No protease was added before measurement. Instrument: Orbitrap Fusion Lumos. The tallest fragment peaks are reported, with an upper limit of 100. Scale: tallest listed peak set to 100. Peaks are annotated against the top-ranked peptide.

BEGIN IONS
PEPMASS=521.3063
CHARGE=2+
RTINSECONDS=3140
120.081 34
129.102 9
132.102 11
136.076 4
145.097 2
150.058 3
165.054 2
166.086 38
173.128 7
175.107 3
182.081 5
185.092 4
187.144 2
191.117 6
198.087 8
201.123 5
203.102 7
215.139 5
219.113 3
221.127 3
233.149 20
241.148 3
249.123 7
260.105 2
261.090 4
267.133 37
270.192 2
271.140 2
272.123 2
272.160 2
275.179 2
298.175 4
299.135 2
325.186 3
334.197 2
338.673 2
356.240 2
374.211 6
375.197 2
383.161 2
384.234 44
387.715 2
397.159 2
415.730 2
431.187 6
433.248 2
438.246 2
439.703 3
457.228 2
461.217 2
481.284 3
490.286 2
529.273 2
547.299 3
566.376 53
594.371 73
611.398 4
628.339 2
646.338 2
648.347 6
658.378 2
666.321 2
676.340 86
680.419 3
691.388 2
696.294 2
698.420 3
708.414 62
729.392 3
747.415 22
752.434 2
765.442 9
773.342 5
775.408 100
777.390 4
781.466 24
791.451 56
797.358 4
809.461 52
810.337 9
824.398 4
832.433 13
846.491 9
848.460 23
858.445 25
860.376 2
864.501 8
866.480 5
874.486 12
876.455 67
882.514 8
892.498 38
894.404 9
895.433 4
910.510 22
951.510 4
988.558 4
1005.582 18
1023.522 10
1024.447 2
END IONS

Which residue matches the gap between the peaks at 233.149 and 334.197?
Taking the difference yields 101.048, in agreement with threonine (T), residue mass 101.048.

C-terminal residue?
L/I (leucine or isoleucine).

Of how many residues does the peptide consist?
9 residues.

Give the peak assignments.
{"132.102": "y1 +L", "233.149": "y2 +T", "334.197": "y3 +T", "658.378": "y6 +PIN", "270.192": "b2 +RL", "384.234": "b3 +N", "481.284": "b4 +P", "241.148": "b4²⁺", "594.371": "b5 +I", "708.414": "b6 +N", "809.461": "b7 +T", "910.510": "b8 +T", "215.139": "y2-H2O", "691.388": "b6-NH3", "791.451": "b7-H2O", "892.498": "b8-H2O", "356.240": "a3", "566.376": "a5", "680.419": "a6", "781.466": "a7", "882.514": "a8", "325.186": "internal-LNP"}

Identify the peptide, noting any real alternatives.
RLNPINTTL (confidence 0.99)

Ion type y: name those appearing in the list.
y1, y2, y3 and y6.

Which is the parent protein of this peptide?
Protein NDRG3 (NDRG3, Q9UGV2, Homo sapiens), residues 276 to 284.

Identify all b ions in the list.
b2, b3, b4, b5, b6, b7 and b8.

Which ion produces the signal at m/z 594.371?
Identity of m/z 594.371: b5 - the first 5 residues (RLNPI), charge 1+.